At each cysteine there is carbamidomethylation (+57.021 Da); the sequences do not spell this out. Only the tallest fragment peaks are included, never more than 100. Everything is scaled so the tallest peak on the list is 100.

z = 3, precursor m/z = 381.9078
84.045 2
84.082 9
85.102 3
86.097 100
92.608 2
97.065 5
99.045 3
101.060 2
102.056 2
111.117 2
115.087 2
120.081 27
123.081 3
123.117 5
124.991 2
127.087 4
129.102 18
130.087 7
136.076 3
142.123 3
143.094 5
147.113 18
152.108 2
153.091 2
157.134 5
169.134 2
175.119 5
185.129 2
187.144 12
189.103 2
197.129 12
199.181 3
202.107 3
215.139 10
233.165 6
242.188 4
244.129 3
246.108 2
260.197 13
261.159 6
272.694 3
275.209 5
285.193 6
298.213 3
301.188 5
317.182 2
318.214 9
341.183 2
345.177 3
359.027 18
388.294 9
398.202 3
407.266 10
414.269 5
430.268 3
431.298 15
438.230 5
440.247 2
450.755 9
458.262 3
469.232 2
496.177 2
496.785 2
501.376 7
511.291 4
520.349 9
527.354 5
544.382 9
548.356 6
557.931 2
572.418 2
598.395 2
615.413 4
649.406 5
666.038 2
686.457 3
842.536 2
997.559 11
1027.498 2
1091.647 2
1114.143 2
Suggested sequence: LTSGVAALLK(+43.01)K, 90%
Molecular formula: C51H94N14O15 | Precursor mass error: -0.6 ppm | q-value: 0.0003 | Observed mass: 1142.702 Da | Residues the ladder does not order: L1-T2, S3-V5
Labelled peaks: 86.097 -> immonium L/I, 147.113 -> y1+, 129.102 -> y1-H2O+, 431.298 -> y3+, 187.144 -> a2+, 197.129 -> b2-H2O+, 215.139 -> b2+, 84.082 -> immonium K-NH3, 544.382 -> y4+, 318.214 -> y2+, 130.087 -> y1-NH3+, 285.193 -> int(LK(+43.01)), 527.354 -> y4-NH3+, 157.134 -> int(AL-CO), 301.188 -> y2-NH3+, 414.269 -> y3-NH3+, 511.291 -> b6-H2O+, 615.413 -> y5+, 458.262 -> b5+, 686.457 -> y6+, 345.177 -> int(TSGV), 244.129 -> int(SGV), 272.694 -> y4++, 298.213 -> int(ALL), 430.268 -> a5+, 341.183 -> b4-H2O+, 598.395 -> y5-NH3+, 440.247 -> b5-H2O+, 246.108 -> int(TSG), 185.129 -> int(AL)

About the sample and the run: Sample: Pseudomonas aeruginosa BWHPSA046. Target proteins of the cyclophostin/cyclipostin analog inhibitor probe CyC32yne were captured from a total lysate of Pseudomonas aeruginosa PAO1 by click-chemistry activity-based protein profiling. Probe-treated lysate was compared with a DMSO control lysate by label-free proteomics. Sample details: strain: PAO1; material: total cell lysate; extract: streptavidin enrichment of desthiobiotin-clicked proteins. Peptides were produced with trypsin as the protease. MS/MS acquired on Q Exactive Plus. Fragment peaks have been charge-reduced to 1+ wherever their charge could be determined.